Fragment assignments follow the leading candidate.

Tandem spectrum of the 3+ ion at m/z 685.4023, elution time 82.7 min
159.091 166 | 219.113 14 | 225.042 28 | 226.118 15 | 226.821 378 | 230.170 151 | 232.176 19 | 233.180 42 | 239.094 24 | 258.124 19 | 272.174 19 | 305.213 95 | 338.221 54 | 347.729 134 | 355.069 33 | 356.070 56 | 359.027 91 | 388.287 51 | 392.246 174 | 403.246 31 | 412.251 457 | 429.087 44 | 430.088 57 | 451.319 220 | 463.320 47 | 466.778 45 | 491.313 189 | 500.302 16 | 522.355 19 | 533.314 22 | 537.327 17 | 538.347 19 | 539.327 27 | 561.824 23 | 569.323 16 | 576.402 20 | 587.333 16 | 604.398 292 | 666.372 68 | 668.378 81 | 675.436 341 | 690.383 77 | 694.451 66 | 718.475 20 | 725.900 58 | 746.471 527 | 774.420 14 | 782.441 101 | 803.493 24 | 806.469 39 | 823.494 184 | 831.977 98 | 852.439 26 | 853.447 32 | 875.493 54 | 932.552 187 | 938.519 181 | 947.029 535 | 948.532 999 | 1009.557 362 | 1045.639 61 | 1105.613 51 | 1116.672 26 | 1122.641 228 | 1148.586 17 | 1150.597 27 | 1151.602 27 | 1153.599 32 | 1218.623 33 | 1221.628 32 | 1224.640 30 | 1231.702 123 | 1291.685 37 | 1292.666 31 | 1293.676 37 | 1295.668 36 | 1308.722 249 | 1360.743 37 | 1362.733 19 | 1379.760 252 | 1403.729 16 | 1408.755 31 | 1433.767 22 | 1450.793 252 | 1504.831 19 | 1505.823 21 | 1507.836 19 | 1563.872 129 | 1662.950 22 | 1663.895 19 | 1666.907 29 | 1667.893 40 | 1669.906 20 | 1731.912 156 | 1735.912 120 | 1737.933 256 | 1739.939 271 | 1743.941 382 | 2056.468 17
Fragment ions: 746.471 [b5], 412.251 [y4²⁺], 1009.557 [y6], 675.436 [b4], 604.398 [b3], 1450.793 [y10], 1379.760 [y9], 1308.722 [y8], 1122.641 [y7], 491.313 [b2], 932.552 [b6], 823.494 [y4], 938.519 [y5], 392.246 [b1], 159.091 [W immonium], 347.729 [y3²⁺], 1563.872 [y11], 1231.702 [b9], 782.441 [y11²⁺], 831.977 [y12²⁺], 305.213 [intact tag], 690.383 [y9²⁺], 694.451 [y3], 1045.639 [b7], 725.900 [y10²⁺], 1105.613 [y7-NH3], 463.320 [a2], 806.469 [y4-NH3], 1291.685 [y8-NH3], 1360.743 [b10], 403.246 [y4-H2O²⁺], 1116.672 [b8], 561.824 [y7²⁺], 1662.950 [y12], 1433.767 [y10-NH3], 576.402 [a3], 718.475 [a5], 258.124 [internal-AW], 1362.733 [y9-NH3]
Best match: (tmtpro)-SVLAAWIADESK(tmtpro)R
Confidence in the match: confident
Lower-ranked matches: none
PTMs: a TMTpro tag on the N-terminus and a TMTpro tag on K12 | Molecular formula: C80[13C]14H154N20[15N]4O26 | Theoretical neutral mass: 2053.1817 Da | Precursor mass error: +1.6 ppm | Explained intensity: 52% | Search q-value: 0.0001 | Precursor neutral mass: 2053.185 Da | Order taken from the database: S11-R13

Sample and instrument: The digest was prepared with trypsin. Spectrometer: Orbitrap Fusion Lumos.